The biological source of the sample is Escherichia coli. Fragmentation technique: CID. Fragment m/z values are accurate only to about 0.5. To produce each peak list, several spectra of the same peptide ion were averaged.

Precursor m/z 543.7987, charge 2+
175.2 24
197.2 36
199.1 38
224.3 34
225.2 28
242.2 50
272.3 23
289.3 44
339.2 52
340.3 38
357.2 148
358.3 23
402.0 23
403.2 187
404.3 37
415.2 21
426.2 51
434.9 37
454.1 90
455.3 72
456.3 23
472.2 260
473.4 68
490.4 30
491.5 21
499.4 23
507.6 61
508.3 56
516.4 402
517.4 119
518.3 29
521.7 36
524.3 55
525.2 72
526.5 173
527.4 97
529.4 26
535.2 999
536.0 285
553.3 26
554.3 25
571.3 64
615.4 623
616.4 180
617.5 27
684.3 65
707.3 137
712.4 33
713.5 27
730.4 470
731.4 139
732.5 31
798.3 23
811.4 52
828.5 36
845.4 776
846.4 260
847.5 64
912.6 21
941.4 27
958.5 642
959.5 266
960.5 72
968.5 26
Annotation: 175.2 is y1, 242.2 is b2, 289.3 is y2, 339.2 is b3-H2O, 357.2 is b3, 358.3 is b3 M+1, 403.2 is y3, 404.3 is y3 M+1, 454.1 is b4-H2O, 472.2 is b4, 473.4 is b4 M+1, 516.4 is y4, 517.4 is y4 M+1, 535.2 is parent-H2O++, 553.3 is b5-H2O, 571.3 is b5, 615.4 is y5, 616.4 is y5 M+1, 684.3 is b6, 712.4 is y6-H2O, 730.4 is y6, 731.4 is y6 M+1, 845.4 is y7, 846.4 is y7 M+1, 912.6 is b8, 958.5 is y8, 959.5 is y8 M+1
Call: KLDDVLNNR, very strong
Formula: C45H79N15O16 | Calculated monoisotopic mass: 1085.5829 Da | Matched intensity: 76% | Stretches of unproven order: none